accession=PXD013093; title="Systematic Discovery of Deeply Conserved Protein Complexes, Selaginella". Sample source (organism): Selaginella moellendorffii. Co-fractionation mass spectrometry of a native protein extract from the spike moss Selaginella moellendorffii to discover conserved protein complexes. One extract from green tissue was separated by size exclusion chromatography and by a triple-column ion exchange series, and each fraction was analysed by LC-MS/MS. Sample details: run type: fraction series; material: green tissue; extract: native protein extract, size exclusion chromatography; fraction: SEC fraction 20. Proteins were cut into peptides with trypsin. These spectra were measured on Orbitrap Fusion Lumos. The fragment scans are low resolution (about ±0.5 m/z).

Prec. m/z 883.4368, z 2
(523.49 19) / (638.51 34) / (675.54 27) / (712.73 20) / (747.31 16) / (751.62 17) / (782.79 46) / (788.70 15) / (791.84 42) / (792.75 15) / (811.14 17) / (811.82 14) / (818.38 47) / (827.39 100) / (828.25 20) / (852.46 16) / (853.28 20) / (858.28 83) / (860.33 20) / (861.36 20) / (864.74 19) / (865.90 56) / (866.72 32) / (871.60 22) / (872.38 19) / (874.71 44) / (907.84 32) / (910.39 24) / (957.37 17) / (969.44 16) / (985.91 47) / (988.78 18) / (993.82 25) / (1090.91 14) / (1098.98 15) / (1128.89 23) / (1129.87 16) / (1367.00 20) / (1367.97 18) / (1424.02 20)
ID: [Acetyl]-AAGTGPFEEIIDGGVYK [99%]
Modifications: acetylation on the N-terminus
Calculated mass: 1764.8570 Da
Precursor mass error: +1.1 ppm
Share of listed intensity explained: 38%
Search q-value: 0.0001
From protein: NADP-dependent glyceraldehyde-3-phosphate dehydrogenase (SELMODRAFT_270375, D8QWI7)
Taxon: Selaginella moellendorffii
Fragment assignments:
y5: 523.49
y6: 638.51
y13++: 712.73
y7: 751.62
y15++: 791.84
y16++: 827.39
y8: 864.74
parent-H2O++: 874.71
y9: 993.82
b11: 1128.89
b11 iso1: 1129.87
y12: 1367.00
y12 iso1: 1367.97
y13: 1424.02